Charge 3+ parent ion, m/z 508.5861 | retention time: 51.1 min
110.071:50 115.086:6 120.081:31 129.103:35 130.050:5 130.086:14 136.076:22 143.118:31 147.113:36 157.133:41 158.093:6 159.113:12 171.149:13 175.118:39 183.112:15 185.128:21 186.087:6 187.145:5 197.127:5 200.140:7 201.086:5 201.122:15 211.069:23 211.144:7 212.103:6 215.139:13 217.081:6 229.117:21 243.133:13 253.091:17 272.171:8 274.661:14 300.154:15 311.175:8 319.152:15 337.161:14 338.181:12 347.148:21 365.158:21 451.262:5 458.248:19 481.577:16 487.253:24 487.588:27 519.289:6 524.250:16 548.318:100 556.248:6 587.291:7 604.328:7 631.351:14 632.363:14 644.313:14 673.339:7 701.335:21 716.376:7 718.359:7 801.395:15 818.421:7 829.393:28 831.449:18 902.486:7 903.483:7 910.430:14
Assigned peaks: F immonium = 120.081; Y immonium = 136.076; y1-NH3 = 158.093; y1 = 175.118; y4^2+ = 274.661; y2 = 338.181; y3 = 451.262; b4 = 458.248; prec-CH4SO^3+ = 487.253; prec-CH4SO^3+ M+1 = 487.588; y4 = 548.318; b5 = 587.291; y5-CH4SO = 631.351; b6 = 644.313; a7 = 673.339; b7 = 701.335; a8 = 801.395; b8 = 829.393
Sequences that fit:
1. RPGFEGGQM[Oxidation]PLYR [high]
Modifications: oxidation on M9; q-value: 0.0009; Precursor neutral mass: 1522.736 Da

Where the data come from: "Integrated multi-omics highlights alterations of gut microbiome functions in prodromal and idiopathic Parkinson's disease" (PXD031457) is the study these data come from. The peptides result from digestion with trypsin. Instrument for these spectra: Q Exactive HF.